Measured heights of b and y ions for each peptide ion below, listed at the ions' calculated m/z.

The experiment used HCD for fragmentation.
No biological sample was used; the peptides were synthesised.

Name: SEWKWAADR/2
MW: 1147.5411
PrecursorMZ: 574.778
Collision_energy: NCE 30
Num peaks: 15
175.119 18 y1
217.082 11 b2
290.146 2 y2
361.183 7 y3
373.701 8 y6^2
403.161 8 b3
432.220 29 y4
466.741 33 y7^2
531.256 4 b4
618.299 100 y5
717.336 6 b5
746.394 35 y6
788.373 2 b6
932.474 18 y7
974.437 2 b8

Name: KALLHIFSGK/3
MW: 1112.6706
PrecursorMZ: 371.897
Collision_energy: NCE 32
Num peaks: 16
147.113 33 y1
204.134 61 y2
282.187 13 b5^2
291.166 87 y3
313.223 8 b3
344.692 59 y6^2
401.235 21 y7^2
426.307 20 b4
438.235 100 y4
457.777 8 y8^2
493.295 12 y9^2
551.319 56 y5
563.366 35 b5
676.450 4 b6
688.378 36 y6
801.462 17 y7

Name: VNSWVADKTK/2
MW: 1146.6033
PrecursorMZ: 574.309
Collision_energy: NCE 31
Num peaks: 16
147.113 8 y1
214.119 62 b2
248.160 12 y2
301.151 26 b3
376.255 23 y3
467.753 20 y8^2
487.230 11 b4
491.282 16 y4
524.775 40 y9^2
562.320 75 y5
661.388 85 y6
772.362 2 b7
847.467 48 y7
934.499 100 y8
1001.505 2 b9
1048.542 26 y9

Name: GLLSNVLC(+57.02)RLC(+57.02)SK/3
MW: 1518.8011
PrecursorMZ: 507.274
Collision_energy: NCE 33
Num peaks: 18
147.113 5 y1
171.113 20 b2
234.145 9 y2
284.197 3 b3
394.175 6 y3
412.199 3 y6^2
468.741 10 y7^2
507.260 3 y4
518.276 10 y8^2
575.297 25 y9^2
618.813 100 y10^2
663.361 4 y5
675.355 86 y11^2
823.391 16 y6
936.475 23 y7
1035.544 6 y8
1149.587 3 y9
1236.619 1 y10

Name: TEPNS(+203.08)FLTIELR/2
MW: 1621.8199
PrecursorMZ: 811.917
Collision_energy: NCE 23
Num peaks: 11
175.119 1 y1
231.098 32 b2
288.203 5 y2
417.246 8 y3
530.330 5 y4
631.377 11 y5
696.872 100 y10^2
744.461 11 y6
891.530 7 y7
1181.641 1 y8
1392.737 12 y10

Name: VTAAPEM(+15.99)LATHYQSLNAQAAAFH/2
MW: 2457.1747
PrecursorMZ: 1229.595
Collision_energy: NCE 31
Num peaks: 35
156.077 100 y1
201.123 5 b2
272.160 11 b3
303.145 71 y2
343.198 17 b4
374.182 35 y3
445.219 31 y4
516.257 23 y5
569.293 3 b6
644.315 10 y6
715.352 12 y7
716.328 9 b7
729.350 3 y13^2
829.395 21 y8
871.934 7 y16^2
872.422 10 b16^2
900.450 4 b9
907.941 7 b17^2
942.479 6 y9
945.452 4 y17^2
971.970 3 b18^2
1029.511 16 y10
1058.500 27 y19^2
1094.018 6 y20^2
1129.537 4 y21^2
1138.556 7 b11
1157.570 8 y11
1301.620 5 b12
1320.633 13 y12
1429.678 6 b13
1457.692 13 y13
1558.740 11 y14
1629.777 9 y15
1742.861 4 y16
1743.837 7 b16

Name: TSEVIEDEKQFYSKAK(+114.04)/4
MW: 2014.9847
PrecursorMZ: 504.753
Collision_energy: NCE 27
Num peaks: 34
183.111 11 y4^3
189.087 79 b2
261.156 13 y1
318.130 27 b3
332.193 11 y2
355.695 2 y5^2
414.887 3 y9^3
417.198 28 b4
429.229 4 y6^2
453.230 4 y10^3
460.288 7 y3
496.244 6 y11^3
516.248 1 b9^2
530.282 9 b5
533.939 10 y12^3
547.320 37 y4
557.306 7 y8^2
562.274 1 b14^3
566.961 5 y13^3
580.278 5 b10^2
621.828 12 y9^2
653.812 3 b11^2
659.325 2 b6
679.341 34 y10^2
710.383 22 y5
735.343 17 b12^2
743.862 100 y11^2
774.352 3 b7
800.404 71 y12^2
849.938 23 y13^2
857.452 36 y6
985.510 6 y7
1031.489 2 b9
1159.548 3 b10

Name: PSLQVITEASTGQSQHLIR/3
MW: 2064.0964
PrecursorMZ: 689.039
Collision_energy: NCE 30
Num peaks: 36
175.119 46 y1
185.092 61 b2
269.677 12 y4^2
288.203 36 y2
298.176 31 b3
377.222 12 y6^2
401.287 24 y3
426.235 89 b4
469.762 29 y8^2
520.286 26 y9^2
525.303 75 b5
538.346 39 y4
563.802 26 y10^2
599.320 44 y11^2
638.387 44 b6
663.842 28 y12^2
666.405 24 y5
714.365 83 y13^2
753.437 61 y6
770.908 99 y14^2
820.442 65 y15^2
832.916 15 b16^2
868.477 75 b8
881.495 31 y7
884.471 46 y16^2
889.458 14 b17^2
938.517 100 y8
939.515 56 b9
941.013 22 y17^2
984.529 24 y18^2
1039.564 39 y9
1126.596 58 y10
1127.594 29 b11
1197.633 35 y11
1326.676 19 y12
1427.724 22 y13

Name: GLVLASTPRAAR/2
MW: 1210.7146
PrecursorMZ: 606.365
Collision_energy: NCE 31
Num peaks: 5
175.119 100 y1
270.181 100 b3
471.778 33 y9^2
521.312 67 y10^2
570.347 33 y5

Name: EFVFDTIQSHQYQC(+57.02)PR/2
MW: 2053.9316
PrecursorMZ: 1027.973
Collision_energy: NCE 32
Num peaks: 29
175.119 7 y1
272.172 38 y2
277.118 100 b2
376.187 40 b3
432.202 45 y3
523.255 4 b4
538.241 6 y8^2
560.261 30 y4
602.270 9 y9^2
638.282 5 b5
658.812 9 y10^2
709.336 38 y11^2
723.324 55 y5
739.330 12 b6
766.849 19 y12^2
840.383 40 y13^2
851.383 55 y6
852.414 22 b7
889.918 22 y14^2
963.452 7 y15^2
988.442 61 y7
1075.474 87 y8
1203.532 97 y9
1316.616 30 y10
1332.622 7 b11
1417.664 31 y11
1532.691 31 y12
1623.744 4 b13
1679.760 21 y13